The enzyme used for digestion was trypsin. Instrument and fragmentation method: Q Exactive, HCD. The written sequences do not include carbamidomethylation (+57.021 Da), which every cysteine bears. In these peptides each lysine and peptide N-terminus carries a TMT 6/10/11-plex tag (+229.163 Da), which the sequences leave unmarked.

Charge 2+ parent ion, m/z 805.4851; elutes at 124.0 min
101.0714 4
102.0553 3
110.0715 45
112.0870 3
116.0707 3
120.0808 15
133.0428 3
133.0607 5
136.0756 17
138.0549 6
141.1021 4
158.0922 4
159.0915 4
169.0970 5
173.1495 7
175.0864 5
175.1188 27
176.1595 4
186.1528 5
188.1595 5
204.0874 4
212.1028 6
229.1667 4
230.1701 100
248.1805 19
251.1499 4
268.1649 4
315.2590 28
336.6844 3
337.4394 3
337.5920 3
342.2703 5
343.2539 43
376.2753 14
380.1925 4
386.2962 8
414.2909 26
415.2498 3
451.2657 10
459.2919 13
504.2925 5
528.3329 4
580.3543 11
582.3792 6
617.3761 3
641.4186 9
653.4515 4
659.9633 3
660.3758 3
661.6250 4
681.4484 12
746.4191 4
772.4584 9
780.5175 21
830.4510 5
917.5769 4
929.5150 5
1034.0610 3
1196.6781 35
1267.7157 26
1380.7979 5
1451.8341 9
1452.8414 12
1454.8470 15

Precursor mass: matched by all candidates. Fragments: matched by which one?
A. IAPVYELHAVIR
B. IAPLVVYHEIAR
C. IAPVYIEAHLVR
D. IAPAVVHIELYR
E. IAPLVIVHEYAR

Answer: D
b and y ions with a match: 5 for A, 5 for B, 5 for C, 14 for D and 5 for E.

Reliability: confident, 99%
Peak labels: y1 175.1188, y3 451.2657, y6 830.4510, y7 929.5150, y10 1196.6781, y11 1267.7157, b1 343.2539, b2 414.2909, b4 582.3792, b5 681.4484, b6 780.5175, b7 917.5769, b7^2 459.2919, b9^2 580.3543, y1-NH3 158.0922, a1 315.2590, a2 386.2962, a5 653.4515, AP-CO internal 141.1021, AP internal 169.0970, HI internal 251.1499, PAV internal 268.1649, HIE internal 380.1925, PAVVH internal 504.2925, PAVVHI internal 617.3761, Imm-E 102.0553, Imm-H 110.0715, Imm-R-NH3 112.0870, Imm-Y 136.0756, cleaved tag 230.1701